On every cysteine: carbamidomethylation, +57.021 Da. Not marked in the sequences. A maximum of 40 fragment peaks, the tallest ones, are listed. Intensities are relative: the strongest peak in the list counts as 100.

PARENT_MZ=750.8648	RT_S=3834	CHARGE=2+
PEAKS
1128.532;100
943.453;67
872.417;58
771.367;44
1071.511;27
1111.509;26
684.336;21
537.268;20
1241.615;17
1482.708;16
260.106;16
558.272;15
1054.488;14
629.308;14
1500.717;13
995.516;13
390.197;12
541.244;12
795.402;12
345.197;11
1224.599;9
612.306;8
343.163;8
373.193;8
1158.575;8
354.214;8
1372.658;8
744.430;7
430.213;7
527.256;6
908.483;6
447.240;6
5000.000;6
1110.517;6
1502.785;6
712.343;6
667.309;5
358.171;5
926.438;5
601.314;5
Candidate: AGMLGQATSFFNEK (0.99)
Modified residues: none
Calculated mass: 1499.7079 Da
Explained intensity: 81%
Backbone bonds with an ion: 10 of 13
Peak annotations: 260.106 b3; 345.197 a4; 358.171 internal GQAT; 373.193 b4; 390.197 y3; 430.213 b5; 527.256 y9-H2O^2+; 537.268 y4; 541.244 b6-NH3; 558.272 b6; 601.314 a7; 612.306 y11-H2O^2+; 629.308 b7; 667.309 y5-NH3; 684.336 y5; 712.343 b8-H2O; 771.367 y6; 872.417 y7; 943.453 y8; 1054.488 y9-NH3; 1071.511 y9; 1110.517 y10-H2O; 1128.532 y10; 1224.599 y11-NH3; 1241.615 y11; 1372.658 y12; 1500.717 precursor

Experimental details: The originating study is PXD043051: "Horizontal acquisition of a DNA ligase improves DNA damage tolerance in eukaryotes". Sample from Adineta vaga. Sample details: material: whole animal soluble protein extract. Proteolytic enzyme: trypsin. The spectra were recorded on timsTOF Pro.